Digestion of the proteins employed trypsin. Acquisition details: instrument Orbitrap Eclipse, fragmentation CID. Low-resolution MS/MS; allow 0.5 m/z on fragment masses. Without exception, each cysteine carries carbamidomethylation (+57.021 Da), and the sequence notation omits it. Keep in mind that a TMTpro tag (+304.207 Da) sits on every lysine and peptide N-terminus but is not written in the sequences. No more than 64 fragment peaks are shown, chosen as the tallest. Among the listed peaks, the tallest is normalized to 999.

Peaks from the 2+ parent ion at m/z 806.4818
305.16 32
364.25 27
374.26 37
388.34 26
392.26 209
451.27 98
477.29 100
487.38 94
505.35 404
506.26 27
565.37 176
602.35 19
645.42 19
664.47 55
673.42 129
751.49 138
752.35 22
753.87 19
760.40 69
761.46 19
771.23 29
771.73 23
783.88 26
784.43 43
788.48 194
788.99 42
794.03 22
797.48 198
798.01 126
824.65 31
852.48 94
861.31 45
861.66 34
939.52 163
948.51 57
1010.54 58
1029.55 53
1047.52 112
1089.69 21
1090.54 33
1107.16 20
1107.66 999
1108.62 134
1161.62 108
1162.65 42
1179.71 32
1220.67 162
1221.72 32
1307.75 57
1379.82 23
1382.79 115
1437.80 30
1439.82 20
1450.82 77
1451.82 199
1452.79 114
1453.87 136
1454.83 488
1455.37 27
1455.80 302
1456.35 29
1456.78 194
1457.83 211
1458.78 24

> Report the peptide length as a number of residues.
10 residues in total.

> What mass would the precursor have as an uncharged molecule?
1610.949 Da = 2 × (m/z − 1.00728).

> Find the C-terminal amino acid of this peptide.
K (lysine).

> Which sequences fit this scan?
SLPASTSVNK
Est. probability: 0.99
Other contenders: none in contention

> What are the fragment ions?
1107.66 [y(8)], 505.35 [b(2)], 392.26 [b(1)], 797.48 [parent-H2O²⁺], 565.37 [y(2)], 939.52 [y(6)], 1220.67 [y(9)], 751.49 [y(4)], 1108.62 [y(8)+i], 673.42 [b(4)], 1047.52 [b(8)], 1161.62 [b(9)], 477.29 [a(2)], 451.27 [y(1)], 487.38 [b(2)-H2O], 852.48 [y(5)], 760.40 [b(5)], 1010.54 [y(7)], 948.51 [b(7)], 664.47 [y(3)], 1029.55 [b(8)-H2O], 1162.65 [b(9)+i], 1090.54 [y(8)-NH3], 1221.72 [y(9)+i], 506.26 [b(2)+i], 364.25 [a(1)], 752.35 [y(4)+i], 1089.69 [y(8)-H2O], 645.42 [a(4)], 602.35 [b(3)], 761.46 [b(5)+i]

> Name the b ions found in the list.
b1, b2, b3, b4, b5, b7, b8 and b9.